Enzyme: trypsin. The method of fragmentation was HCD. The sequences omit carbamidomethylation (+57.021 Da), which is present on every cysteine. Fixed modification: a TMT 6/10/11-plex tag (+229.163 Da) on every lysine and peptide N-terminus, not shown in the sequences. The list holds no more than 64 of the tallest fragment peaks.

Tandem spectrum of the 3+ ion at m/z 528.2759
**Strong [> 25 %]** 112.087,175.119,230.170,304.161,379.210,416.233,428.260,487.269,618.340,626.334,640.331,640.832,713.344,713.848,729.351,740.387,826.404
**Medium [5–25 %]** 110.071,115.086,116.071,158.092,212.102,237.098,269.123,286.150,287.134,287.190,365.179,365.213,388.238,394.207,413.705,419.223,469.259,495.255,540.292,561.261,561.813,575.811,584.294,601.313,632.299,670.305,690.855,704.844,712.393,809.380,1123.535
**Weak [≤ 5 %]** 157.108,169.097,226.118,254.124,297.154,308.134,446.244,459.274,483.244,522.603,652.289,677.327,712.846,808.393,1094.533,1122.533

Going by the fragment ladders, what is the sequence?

The precursor appears at m/z 528.2759 with charge 3+; its neutral mass is 1581.806 Da.

y series, C-terminal residue first, counted from water plus a proton (19.018):
y1 175.119: +156.101 = R
y2 304.161: +129.042 = E
y(n) 561.261: +257.100 = a gap, perhaps A + W, or C(+57.02) + P, or E + Q
y(n) 632.299: +71.038 = A
y(n) 729.351: +97.052 = P
y(n) 826.404: +97.053 = P
From the final y ion to the whole peptide (MH+): 756.41 = an open gap

The b ladder begins at 1.007 (a proton) and is read from the N-terminus:
b1 287.190: +286.183 = G with the terminal +229.16
b2 416.233: +129.043 = E
b3 487.269: +71.036 = A
b4 601.313: +114.044 = N

Between the cleavages of b 601.313 and y 826.404, by the precursor mass: 156.10 = R

What the steps support is GEANRPPA(257.100 Da)ER; they leave the rest open.

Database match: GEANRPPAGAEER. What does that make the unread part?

GAE accounts for the 257.100 gap (calc. 257.101).
The peptide's calculated mass is 1581.806 Da.

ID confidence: 0.99
Peak identities: 112.087 -> Imm-R-NH3; 157.108 -> y1-H2O; 158.092 -> y1-NH3; 169.097 -> internal PA; 175.119 -> y1; 226.118 -> internal PAG; 230.170 -> tag ion; 286.150 -> y2-H2O; 287.134 -> y2-NH3; 287.190 -> b1; 297.154 -> internal PAGA; 304.161 -> y2; 365.179 -> y7^2+; 379.210 -> b5^2+; 388.238 -> a2; 394.207 -> internal PPAGA; 413.705 -> y8^2+; 416.233 -> b2; 419.223 -> b6-NH3^2+; 459.274 -> a3; 469.259 -> b3-H2O; 483.244 -> y9-NH3^2+; 487.269 -> b3; 522.603 -> prec-NH3^3+; 540.292 -> b9^2+; 561.261 -> y5; 575.811 -> b10^2+; 584.294 -> y11^2+; 601.313 -> b4; 632.299 -> y6; 640.331 -> b11^2+; 640.832 -> b11^2+ 13C; 729.351 -> y7; 740.387 -> b5-NH3; 808.393 -> y8-H2O; 809.380 -> y8-NH3; 826.404 -> y8